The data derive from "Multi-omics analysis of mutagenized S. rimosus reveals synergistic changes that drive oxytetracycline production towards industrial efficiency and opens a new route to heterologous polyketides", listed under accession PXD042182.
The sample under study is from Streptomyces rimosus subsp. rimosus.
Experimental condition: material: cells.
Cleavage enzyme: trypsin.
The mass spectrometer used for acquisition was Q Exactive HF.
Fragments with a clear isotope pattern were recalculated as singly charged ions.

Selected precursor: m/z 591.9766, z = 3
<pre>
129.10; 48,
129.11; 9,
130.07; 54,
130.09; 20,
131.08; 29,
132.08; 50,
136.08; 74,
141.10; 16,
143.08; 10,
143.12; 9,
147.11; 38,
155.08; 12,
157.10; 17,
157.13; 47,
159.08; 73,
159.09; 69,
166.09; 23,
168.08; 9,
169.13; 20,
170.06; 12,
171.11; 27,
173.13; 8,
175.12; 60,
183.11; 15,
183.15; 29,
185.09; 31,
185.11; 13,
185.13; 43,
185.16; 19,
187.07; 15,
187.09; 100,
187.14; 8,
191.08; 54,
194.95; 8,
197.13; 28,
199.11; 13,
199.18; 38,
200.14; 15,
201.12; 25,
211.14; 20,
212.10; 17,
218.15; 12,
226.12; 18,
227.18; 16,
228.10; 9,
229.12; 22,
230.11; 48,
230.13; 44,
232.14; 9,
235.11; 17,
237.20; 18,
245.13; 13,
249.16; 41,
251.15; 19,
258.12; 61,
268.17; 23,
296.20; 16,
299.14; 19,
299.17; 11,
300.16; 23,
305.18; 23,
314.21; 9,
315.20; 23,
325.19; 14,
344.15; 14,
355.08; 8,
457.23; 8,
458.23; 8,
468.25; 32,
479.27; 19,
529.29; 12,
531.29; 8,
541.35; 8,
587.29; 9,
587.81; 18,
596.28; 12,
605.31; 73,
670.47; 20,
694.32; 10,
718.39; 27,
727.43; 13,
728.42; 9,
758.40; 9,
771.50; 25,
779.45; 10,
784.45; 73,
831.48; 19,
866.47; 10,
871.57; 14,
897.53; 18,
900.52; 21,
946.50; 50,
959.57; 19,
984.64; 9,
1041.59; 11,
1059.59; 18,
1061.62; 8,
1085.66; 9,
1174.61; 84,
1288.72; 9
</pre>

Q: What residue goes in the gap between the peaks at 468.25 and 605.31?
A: Peak-to-peak difference 137.06; matches histidine (H), residue mass 137.06.

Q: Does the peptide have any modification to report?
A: Modifications to report: none.

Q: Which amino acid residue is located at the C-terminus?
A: K, lysine.

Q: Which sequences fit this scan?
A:
1. AWSAAIDLDLIHYGTK: 99%

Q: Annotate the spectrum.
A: 129.10 is y1-H2O, 130.09 is y1-NH3, 136.08 is imm(Y), 147.11 is y1, 159.09 is imm(W), 230.13 is a2, 258.12 is b2, 300.16 is internal AID, 305.18 is y3, 344.15 is internal DLD, 457.23 is internal IDLD, 468.25 is y4, 587.29 is y5-H2O, 587.81 is y10 2+, 605.31 is y5, 718.39 is y6, 831.48 is y7, 946.50 is y8, 1059.59 is y9, 1174.61 is y10

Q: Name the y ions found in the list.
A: y1, y3, y4, y5, y6, y7, y8, y9 and y10.

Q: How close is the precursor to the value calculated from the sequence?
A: A theoretical m/z of 591.9772 puts the error at -1.0 ppm.